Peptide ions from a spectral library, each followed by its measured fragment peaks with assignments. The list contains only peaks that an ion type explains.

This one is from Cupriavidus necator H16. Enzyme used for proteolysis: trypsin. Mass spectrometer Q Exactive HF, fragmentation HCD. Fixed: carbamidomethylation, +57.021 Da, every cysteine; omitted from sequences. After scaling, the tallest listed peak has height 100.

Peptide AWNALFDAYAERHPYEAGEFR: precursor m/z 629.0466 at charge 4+
(175.119 13) [y1]
(185.128 12) [int. AL]
(186.087 32) [int. NA]
(230.129 66) [a2]
(258.124 59) [b2]
(299.171 35) [int. NAL]
(322.187 33) [y2]
(372.167 14) [b3]
(443.203 7) [b4]
(484.727 23) [y8^2]
(508.252 6) [y4]
(565.934 7) [y14^3]
(579.289 16) [y5]
(631.307 12) [y10^2]
(653.298 24) [y16^3]
(690.993 18) [y17^3]
(695.828 9) [y11^2]
(708.330 20) [y6]
(714.674 13) [y18^3]
(731.347 27) [y12^2]
(752.687 17) [y19^3]
(812.878 37) [y13^2]
(848.397 58) [y14^2]
(871.392 12) [y7]
(905.911 78) [y15^2]
(968.445 22) [y8]
(970.930 8) [y16-NH3^2]
(979.445 100) [y16^2]
(1035.987 41) [y17^2]
(1071.505 6) [y18^2]
Estimated confidence: 0.99

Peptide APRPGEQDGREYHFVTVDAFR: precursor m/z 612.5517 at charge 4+
(173.129 3) [int. VT-CO]
(175.119 8) [y1]
(201.123 3) [int. VT]
(219.149 8) [int. FV-CO]
(247.144 3) [int. FV]
(305.161 2) [y2-NH3]
(325.199 2) [b3]
(393.224 18) [y3]
(498.567 32) [b13^3]
(508.251 20) [y4]
(532.936 7) [y13^3]
(547.590 14) [b14^3]
(571.282 7) [y14^3]
(571.616 8) [y14^3+i]
(580.613 7) [b15^3]
(597.286 9) [b11^2]
(607.320 20) [y5]
(608.048 4) [prec-H2O^4]
(608.298 14) [prec-NH3^4]
(614.296 3) [b16^3]
(678.818 41) [b12^2]
(685.661 3) [b18^3]
(685.995 4) [b18^3+i]
(708.367 82) [y6]
(738.834 2) [b13-NH3^2]
(739.336 2) [b13-NH3^2+i]
(747.347 100) [b13^2]
(798.896 2) [y13^2]
(807.439 31) [y7]
(820.881 12) [b14^2]
(851.400 17) [b8]
(856.418 2) [y14^2]
(870.413 3) [b15^2]
(911.937 2) [b16-H2O^2]
(954.504 9) [y8]
Estimated confidence: 0.99